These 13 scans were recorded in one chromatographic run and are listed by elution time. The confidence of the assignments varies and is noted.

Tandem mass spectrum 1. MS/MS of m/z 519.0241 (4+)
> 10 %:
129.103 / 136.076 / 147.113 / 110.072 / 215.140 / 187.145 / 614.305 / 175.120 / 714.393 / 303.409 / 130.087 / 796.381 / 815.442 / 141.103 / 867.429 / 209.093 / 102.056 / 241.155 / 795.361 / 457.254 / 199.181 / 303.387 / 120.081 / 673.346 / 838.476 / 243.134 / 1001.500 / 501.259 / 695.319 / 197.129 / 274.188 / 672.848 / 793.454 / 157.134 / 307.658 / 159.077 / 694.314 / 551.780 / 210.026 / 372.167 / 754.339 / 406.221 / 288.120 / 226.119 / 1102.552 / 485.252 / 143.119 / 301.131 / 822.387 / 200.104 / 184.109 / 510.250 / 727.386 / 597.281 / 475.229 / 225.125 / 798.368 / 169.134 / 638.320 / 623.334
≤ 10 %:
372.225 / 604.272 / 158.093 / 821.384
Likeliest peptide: NKAYHLLETGETGERPQK with an M+2 precursor
Est. probability: 0.90
Fragment matches:
102.056,imm(E)
110.072,imm(H)
129.103,y1-H2O
130.087,y1-NH3
136.076,imm(Y)
147.113,y1
226.119,b2-NH3
243.134,b6^3+
288.120,int. ETG
307.658,b5^2+
372.167,int. AYH
372.225,y3
485.252,int. AYHL
501.259,y9^2+
551.780,y10^2+
597.281,b5-NH3
614.305,b5
672.848,y12^2+
673.346,y12^2+ iso1
714.393,y6
727.386,b6
815.442,y7
1001.500,y9
1102.552,y10

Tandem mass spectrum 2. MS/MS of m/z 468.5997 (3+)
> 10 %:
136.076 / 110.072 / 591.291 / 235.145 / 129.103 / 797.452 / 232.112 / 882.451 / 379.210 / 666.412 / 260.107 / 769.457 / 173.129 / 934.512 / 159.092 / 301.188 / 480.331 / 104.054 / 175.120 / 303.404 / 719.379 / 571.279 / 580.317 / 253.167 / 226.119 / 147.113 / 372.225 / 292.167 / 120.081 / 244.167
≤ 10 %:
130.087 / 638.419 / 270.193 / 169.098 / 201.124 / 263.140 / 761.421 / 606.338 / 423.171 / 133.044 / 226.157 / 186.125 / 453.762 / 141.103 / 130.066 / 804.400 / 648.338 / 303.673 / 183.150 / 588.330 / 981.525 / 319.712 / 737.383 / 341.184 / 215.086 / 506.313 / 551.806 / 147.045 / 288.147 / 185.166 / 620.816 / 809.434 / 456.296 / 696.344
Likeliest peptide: LRPLWMHPAGPK with an M+1 precursor
Est. probability: 0.99
Fragment matches:
104.054,imm(M)
110.072,imm(H)
129.103,y1-H2O
130.087,y1-NH3
147.113,y1
159.092,imm(W)
175.120,b3-H2O^2+
226.119,int. PAG
226.157,y2-H2O
235.145,y5^2+
244.167,y2
253.167,b2-NH3
270.193,b2
301.188,y3
303.673,y6^2+
372.225,y4
480.331,b4
551.806,b9^2+
580.317,b10^2+
606.338,y6
638.419,a5
666.412,b5
737.383,y7
769.457,a6
797.452,b6
934.512,b7

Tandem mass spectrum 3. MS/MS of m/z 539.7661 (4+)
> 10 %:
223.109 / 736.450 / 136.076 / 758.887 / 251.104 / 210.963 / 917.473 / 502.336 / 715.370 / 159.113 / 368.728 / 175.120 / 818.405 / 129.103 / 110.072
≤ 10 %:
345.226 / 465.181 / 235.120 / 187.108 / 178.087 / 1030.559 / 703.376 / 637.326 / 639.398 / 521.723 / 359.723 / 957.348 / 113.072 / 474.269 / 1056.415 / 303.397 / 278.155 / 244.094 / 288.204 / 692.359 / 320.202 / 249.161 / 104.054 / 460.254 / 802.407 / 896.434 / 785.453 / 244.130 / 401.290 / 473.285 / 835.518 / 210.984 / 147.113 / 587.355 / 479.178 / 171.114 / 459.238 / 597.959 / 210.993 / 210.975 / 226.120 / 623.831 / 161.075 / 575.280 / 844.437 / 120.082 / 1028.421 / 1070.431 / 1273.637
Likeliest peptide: SYIGMGYHNC(+57.02)HVPHTIIR with an M+1 precursor
Est. probability: 0.99
Fragment matches:
104.054,imm(M)
110.072,imm(H)
136.076,imm(Y)
171.114,int. IG
175.120,y1
223.109,a2
235.120,int. PH
251.104,b2
288.204,y2
320.202,y5^2+
359.723,y6-H2O^2+
368.728,y6^2+
401.290,y3
502.336,y4
597.959,y15^3+
623.831,y10^2+
639.398,y5
692.359,y11^2+
736.450,y6
802.407,y13^2+
835.518,y7
896.434,y15^2+

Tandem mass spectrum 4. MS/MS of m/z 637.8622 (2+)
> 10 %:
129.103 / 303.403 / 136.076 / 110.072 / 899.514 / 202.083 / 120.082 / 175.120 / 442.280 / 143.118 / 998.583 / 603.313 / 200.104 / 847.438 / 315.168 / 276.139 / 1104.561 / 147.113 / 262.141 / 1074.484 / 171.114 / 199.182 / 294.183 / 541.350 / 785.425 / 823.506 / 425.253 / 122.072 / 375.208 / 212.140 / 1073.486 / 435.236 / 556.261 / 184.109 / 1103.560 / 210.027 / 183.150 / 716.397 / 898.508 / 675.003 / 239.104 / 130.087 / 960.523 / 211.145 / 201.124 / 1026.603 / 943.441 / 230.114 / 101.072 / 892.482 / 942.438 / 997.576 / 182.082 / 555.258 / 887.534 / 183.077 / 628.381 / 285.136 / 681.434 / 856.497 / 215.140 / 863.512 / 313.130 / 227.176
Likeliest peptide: M(+15.99)KVIYNTLFK with an M+2 precursor
Est. probability: 0.75
Fragment matches:
120.082,imm(F)
129.103,y1-H2O
130.087,y1-NH3
136.076,imm(Y)
147.113,y1
212.140,b2-CH4SO
276.139,b2
294.183,y2
375.208,b3
785.425,y6
898.508,y7
899.514,y7 iso1
997.576,y8
998.583,y8 iso1

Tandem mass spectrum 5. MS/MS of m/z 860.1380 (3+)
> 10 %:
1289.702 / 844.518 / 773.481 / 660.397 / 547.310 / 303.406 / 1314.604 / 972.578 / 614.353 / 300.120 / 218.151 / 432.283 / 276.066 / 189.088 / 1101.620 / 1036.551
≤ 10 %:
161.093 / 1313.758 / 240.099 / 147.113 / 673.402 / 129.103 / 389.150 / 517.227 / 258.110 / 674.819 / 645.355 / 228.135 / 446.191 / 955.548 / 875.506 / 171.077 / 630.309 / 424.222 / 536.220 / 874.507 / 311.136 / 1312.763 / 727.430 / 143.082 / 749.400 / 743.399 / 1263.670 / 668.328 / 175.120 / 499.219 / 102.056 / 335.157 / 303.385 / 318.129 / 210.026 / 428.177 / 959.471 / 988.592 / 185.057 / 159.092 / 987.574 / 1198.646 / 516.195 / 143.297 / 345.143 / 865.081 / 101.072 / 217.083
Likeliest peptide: TSEQALLDTIAKDGAISEASDAKLK with an M+3 precursor
Est. probability: 0.90
Fragment matches:
101.072,imm(Q)
102.056,imm(E)
129.103,y1-H2O
147.113,y1
161.093,a2
171.077,b2-H2O
189.088,b2
300.120,b3-H2O
318.129,b3
428.177,b4-H2O
446.191,b4
499.219,b5-H2O
517.227,b5
630.309,b6
743.399,b7
959.471,b9

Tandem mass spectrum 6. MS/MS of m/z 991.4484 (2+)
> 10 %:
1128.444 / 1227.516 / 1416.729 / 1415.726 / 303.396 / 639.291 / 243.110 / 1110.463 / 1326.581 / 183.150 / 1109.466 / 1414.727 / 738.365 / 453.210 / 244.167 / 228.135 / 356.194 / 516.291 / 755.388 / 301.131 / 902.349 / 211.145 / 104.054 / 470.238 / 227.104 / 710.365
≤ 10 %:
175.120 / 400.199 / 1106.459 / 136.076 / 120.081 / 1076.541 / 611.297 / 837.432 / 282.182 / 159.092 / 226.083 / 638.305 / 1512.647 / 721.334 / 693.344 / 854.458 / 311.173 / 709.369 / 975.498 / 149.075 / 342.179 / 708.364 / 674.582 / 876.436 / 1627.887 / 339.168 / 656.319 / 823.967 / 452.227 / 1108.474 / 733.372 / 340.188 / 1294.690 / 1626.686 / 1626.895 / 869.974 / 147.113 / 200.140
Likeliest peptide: QNINWVVPEGGGGPAYNGM and a sodium ion in place of a proton (+21.982 Da), position not fixed by the fragments
Est. probability: 0.40
Fragment matches:
104.054,imm(M)
136.076,imm(Y)
159.092,imm(W)
200.140,int. NI-CO
226.083,b2-NH3
228.135,int. NI
243.110,b2
301.131,int. NW
339.168,b3-NH3
342.179,int. NIN
356.194,b3
400.199,int. NWV
452.227,b4-H2O
453.210,b4-NH3
470.238,b4
638.305,b5-H2O
639.291,b5-NH3
656.319,b5
738.365,b6-NH3
755.388,b6
837.432,b7-NH3
854.458,b7
1128.444,y12
1227.516,y13
1326.581,y14
1512.647,y15

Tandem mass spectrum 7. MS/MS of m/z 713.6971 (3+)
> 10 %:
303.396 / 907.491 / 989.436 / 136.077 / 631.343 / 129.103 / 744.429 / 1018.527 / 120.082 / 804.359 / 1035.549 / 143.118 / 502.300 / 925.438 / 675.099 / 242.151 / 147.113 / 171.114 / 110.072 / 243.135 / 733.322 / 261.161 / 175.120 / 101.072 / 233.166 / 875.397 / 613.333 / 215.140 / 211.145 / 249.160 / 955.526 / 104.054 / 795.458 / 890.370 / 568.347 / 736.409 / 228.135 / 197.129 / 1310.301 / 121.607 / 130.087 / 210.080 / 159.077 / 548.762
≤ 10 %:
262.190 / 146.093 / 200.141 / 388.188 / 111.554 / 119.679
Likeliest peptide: KGM(+15.99)ADVDAAGGIQYLENQLK with an M+2 precursor
Est. probability: 0.99
Fragment matches:
101.072,imm(Q)
104.054,imm(M)
129.103,y1-H2O
130.087,y1-NH3
136.077,imm(Y)
143.118,int. GI-CO
147.113,y1
171.114,int. GI
215.140,int. LE-CO
228.135,int. GGI
242.151,int. IQ
243.135,int. LE
502.300,y4
613.333,y5-H2O
631.343,y5
733.322,b7
744.429,y6
804.359,b8
875.397,b9
907.491,y7
925.438,b11-CH4SO
989.436,b11
1018.527,y8-NH3
1035.549,y8

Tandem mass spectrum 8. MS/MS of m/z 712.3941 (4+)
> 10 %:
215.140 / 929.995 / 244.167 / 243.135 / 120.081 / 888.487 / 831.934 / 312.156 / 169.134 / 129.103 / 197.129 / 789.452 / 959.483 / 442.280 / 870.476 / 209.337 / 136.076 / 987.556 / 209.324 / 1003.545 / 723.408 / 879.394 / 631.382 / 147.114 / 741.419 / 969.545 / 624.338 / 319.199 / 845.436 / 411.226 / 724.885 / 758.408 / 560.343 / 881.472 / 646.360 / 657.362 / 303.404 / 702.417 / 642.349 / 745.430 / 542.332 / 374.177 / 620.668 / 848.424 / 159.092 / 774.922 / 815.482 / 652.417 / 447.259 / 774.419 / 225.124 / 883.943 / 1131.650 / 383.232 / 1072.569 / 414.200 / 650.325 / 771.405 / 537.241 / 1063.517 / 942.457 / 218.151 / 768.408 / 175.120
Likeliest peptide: ELGDKVVFVPVDVTSEKDVSAALQTAK with an M+1 precursor
Est. probability: 0.99
Fragment matches:
120.081,imm(F)
129.103,y1-H2O
147.114,y1
169.134,int. VP-CO
197.129,int. VP
215.140,a2
218.151,y2
225.124,b2-H2O
243.135,b2
312.156,int. PVD
319.199,y3
411.226,int. VPVD
447.259,y4
542.332,y5-H2O
560.343,y5
624.338,b6-H2O
631.382,y6
642.349,b6
702.417,y7
723.408,b7-H2O
724.885,y14^2+
741.419,b7
774.419,y15^2+
774.922,y15^2+ iso1
789.452,y8
831.934,y16^2+
870.476,b8-H2O
881.472,y17^2+
888.487,b8
929.995,y18^2+
969.545,b9-H2O
987.556,b9
1003.545,y10
1072.569,b20^2+
1131.650,y11

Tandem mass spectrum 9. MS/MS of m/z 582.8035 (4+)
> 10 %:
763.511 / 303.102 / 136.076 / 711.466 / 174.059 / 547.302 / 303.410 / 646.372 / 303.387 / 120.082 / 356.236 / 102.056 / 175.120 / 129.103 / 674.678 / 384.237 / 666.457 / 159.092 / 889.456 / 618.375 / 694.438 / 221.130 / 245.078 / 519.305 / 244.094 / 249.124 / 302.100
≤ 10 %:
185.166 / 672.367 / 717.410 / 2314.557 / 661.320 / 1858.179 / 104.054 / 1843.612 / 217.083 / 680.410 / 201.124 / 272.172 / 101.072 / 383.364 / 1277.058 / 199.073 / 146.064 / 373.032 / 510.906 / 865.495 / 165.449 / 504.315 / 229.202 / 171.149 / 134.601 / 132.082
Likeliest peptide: RNLYVAGDASC(+57.02)FFDPLLGRR with an M+1 precursor
Est. probability: 0.90
Fragment matches:
120.082,imm(F)
136.076,imm(Y)
175.120,y1
244.094,int. AGD
356.236,y6^2+
384.237,b3
519.305,a4
547.302,b4
618.375,a5
646.372,b5
694.438,y6-NH3
711.466,y6
717.410,b6
889.456,b8

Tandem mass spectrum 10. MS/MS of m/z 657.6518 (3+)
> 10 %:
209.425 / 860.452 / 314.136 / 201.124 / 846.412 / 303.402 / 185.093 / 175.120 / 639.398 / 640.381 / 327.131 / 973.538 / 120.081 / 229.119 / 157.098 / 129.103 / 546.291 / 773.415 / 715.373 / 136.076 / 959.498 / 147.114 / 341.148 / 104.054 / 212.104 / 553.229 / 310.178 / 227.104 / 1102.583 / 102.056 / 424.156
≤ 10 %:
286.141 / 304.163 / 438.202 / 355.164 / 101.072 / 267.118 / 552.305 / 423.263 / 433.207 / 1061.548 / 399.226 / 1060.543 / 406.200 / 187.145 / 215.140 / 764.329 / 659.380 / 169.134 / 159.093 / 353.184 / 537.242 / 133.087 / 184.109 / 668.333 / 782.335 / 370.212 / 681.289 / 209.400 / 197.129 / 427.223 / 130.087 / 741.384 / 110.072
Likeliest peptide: VEPNDPEQTIMYELYK with an M+2 precursor
Est. probability: 0.98
Fragment matches:
101.072,imm(Q)
102.056,imm(E)
104.054,imm(M)
129.103,y1-H2O
130.087,y1-NH3
136.076,imm(Y)
147.114,y1
201.124,a2
229.119,b2
310.178,y2
327.131,int. PND
341.148,int. EPN
355.164,int. PEQ
406.200,int. YEL
423.263,y3
424.156,int. MYE
537.242,int. IMYE
552.305,y4
553.229,int. PNDPE
681.289,int. PNDPEQ
715.373,y5
846.412,y6
959.498,y7
1060.543,y8
1061.548,y8 iso1

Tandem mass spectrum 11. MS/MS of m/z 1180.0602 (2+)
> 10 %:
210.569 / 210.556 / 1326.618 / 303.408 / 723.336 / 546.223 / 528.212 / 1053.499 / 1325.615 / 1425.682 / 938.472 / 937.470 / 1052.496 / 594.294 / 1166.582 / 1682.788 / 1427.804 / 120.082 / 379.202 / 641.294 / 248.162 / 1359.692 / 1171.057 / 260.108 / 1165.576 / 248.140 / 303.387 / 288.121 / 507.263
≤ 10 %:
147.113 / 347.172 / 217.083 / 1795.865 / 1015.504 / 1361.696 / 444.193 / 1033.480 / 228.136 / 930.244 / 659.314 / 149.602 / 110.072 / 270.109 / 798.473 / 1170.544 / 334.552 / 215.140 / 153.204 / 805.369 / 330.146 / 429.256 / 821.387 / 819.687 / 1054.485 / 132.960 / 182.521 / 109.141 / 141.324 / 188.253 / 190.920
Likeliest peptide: QFADTLEQ(+0.98)VC(+57.02)IDTIESGAMTK with an M+1 precursor
Est. probability: 0.70
Also possible: QFADTLEQVC(+57.02)IDTIESGAMTK with an M+2 precursor (0.20)
The extra dalton could be deamidation or an isotope peak.
Fragment matches for the leading candidate:
120.082,imm(F)
147.113,y1
248.140,a2
248.162,y2
260.108,int. GAM
270.109,int. ADT-H2O
288.121,int. ADT
330.146,b3-NH3
347.172,b3
379.202,y3
444.193,b4-H2O
507.263,y5
546.223,b5-NH3
594.294,y6
659.314,b6-NH3
723.336,y7
805.369,b7
937.470,y9
938.472,y9 iso1
1033.480,b9
1052.496,y10
1053.499,y10 iso1
1165.576,y11
1166.582,y11 iso1
1170.544,precursor-H2O^2+
1325.615,y12
1326.618,y12 iso1
1682.788,y15
1795.865,y16

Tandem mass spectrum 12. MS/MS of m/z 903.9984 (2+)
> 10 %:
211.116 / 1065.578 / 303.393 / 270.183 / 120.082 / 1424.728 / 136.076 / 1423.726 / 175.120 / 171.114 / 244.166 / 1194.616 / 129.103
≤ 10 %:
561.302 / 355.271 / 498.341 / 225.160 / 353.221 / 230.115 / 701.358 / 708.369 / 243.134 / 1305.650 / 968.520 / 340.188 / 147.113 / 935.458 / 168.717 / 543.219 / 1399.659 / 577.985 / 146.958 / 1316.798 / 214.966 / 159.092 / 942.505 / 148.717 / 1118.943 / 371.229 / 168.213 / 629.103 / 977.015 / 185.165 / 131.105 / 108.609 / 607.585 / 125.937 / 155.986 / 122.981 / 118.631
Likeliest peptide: IGVITQEPFLFEGTVR with an M+1 precursor
Est. probability: 0.99
Fragment matches:
120.082,imm(F)
171.114,b2
175.120,y1
270.183,b3
371.229,int. GVIT
561.302,y5
708.369,y6
968.520,y8
1065.578,y9
1194.616,y10
1305.650,y11-NH3
1423.726,y12
1424.728,y12 iso1

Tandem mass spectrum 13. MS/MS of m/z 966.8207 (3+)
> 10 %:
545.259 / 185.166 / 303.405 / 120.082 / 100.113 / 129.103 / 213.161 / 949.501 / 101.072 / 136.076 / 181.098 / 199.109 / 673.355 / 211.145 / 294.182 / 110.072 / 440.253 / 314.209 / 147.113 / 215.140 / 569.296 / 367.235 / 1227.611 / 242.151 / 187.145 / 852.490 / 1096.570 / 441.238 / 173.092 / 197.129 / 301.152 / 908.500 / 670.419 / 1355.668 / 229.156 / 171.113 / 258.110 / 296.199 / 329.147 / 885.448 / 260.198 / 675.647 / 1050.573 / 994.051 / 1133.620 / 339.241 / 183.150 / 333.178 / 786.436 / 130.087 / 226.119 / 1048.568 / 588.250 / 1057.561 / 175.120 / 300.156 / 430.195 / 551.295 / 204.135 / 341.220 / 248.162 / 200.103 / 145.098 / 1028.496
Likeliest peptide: VLTAQEAQC(+57.02)LANELQMFYLKPDEGK with an M+2 precursor
Est. probability: 0.98
Fragment matches:
101.072,imm(Q)
120.082,imm(F)
129.103,y1-H2O
130.087,y1-NH3
136.076,imm(Y)
147.113,y1
185.166,a2
204.135,y2
213.161,b2
296.199,b3-H2O
301.152,int. TAQ
314.209,b3
329.147,int. AQE
333.178,y3
339.241,int. LKP
367.235,b4-H2O
430.195,y4-H2O
545.259,y5
673.355,y6
786.436,y7
949.501,y8
1028.496,y17^2+
1096.570,y9
1227.611,y10
1355.668,y11

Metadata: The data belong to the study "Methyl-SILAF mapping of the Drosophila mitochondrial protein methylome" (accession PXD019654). Sample source (organism): Drosophila melanogaster. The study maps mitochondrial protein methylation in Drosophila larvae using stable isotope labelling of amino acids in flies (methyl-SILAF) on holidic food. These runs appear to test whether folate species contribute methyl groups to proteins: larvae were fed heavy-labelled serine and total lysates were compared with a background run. The peptides come from proteins digested with trypsin. The spectra were recorded with HCD fragmentation.